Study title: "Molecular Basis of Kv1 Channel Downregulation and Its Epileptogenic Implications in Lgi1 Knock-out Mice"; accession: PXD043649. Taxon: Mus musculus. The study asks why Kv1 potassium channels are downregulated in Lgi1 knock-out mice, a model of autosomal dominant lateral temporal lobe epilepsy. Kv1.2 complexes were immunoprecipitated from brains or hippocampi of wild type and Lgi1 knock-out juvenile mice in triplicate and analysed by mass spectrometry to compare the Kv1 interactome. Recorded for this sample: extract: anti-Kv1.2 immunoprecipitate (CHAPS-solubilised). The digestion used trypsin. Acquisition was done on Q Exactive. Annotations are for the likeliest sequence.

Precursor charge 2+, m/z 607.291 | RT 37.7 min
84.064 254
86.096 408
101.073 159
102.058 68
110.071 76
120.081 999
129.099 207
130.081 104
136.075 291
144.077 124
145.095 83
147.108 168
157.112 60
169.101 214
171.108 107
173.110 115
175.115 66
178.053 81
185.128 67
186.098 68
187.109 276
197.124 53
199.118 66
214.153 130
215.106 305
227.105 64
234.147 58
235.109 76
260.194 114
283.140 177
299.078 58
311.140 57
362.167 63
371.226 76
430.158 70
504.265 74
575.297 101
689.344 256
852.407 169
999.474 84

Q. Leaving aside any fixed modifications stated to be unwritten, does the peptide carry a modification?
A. No, there is none to report.

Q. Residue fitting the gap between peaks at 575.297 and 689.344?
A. The step is 114.047; asparagine (N) has residue mass 114.043 and matches it.

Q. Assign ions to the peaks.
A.
- 260.194: y2
- 504.265: y4
- 575.297: y5
- 689.344: y6
- 852.407: y7
- 999.474: y8
- 215.106: b2
- 362.167: b3
- 371.226: y3-18
- 187.109: a2
- 311.140: internal-FY
- 430.158: internal-NADE
- 86.096: L/I immonium
- 120.081: F immonium
- 136.075: Y immonium

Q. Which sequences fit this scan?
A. VDFYNADELK (0.99)

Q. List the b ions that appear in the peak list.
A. b2 and b3.

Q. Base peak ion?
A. Ion: F immonium. m/z: 120.081. Corresponds to the immonium ion of phenylalanine.

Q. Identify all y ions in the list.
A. y2, y4, y5, y6, y7 and y8.

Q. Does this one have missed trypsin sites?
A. Missed sites: 0.